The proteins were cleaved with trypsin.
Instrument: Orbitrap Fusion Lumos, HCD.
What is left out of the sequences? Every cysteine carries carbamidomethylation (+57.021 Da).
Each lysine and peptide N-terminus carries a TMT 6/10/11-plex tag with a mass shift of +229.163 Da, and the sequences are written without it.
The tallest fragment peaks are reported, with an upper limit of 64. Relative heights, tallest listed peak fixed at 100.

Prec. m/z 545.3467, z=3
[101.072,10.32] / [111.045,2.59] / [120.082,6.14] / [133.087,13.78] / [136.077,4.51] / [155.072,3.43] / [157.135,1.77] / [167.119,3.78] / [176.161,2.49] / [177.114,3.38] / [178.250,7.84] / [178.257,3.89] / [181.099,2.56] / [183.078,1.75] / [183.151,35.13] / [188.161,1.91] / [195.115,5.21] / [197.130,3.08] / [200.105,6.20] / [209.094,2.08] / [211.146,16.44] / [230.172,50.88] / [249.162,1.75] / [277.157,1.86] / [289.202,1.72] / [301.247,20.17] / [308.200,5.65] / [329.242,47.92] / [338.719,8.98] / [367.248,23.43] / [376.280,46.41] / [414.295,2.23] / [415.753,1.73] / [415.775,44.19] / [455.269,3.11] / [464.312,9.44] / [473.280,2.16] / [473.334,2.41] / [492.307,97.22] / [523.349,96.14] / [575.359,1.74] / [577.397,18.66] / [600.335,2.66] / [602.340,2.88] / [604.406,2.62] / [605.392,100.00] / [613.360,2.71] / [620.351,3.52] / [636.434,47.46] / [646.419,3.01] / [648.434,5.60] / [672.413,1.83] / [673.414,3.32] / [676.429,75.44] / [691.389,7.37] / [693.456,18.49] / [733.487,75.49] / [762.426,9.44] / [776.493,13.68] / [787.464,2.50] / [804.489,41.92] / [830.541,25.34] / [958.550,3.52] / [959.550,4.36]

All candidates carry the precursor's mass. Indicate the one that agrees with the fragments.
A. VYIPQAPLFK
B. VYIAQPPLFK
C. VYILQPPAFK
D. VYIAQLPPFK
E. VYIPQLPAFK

Choice B (VYIAQPPLFK). In terms of matched b and y ions, the counts are 8 for A, 12 for B, 5 for C, 9 for D and 5 for E.

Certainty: confident, 99%
Interpreted peaks: [(376.28, "y1"), (523.35, "y2"), (636.43, "y3"), (733.49, "y4"), (367.25, "y4++"), (830.54, "y5"), (415.78, "y5++"), (329.24, "b1"), (492.31, "b2"), (605.39, "b3"), (676.43, "b4"), (804.49, "b5"), (787.46, "b5-NH3"), (301.25, "a1"), (464.31, "a2"), (577.40, "a3"), (648.43, "a4"), (776.49, "a5"), (167.12, "internal PP-CO"), (183.15, "internal PL-CO"), (195.12, "internal PP"), (200.11, "internal AQ"), (211.15, "internal PL"), (249.16, "internal YI-CO"), (277.16, "internal YI"), (308.20, "internal PPL"), (455.27, "internal PPLF"), (101.07, "imm Q"), (120.08, "imm F"), (136.08, "imm Y"), (230.17, "whole tag")]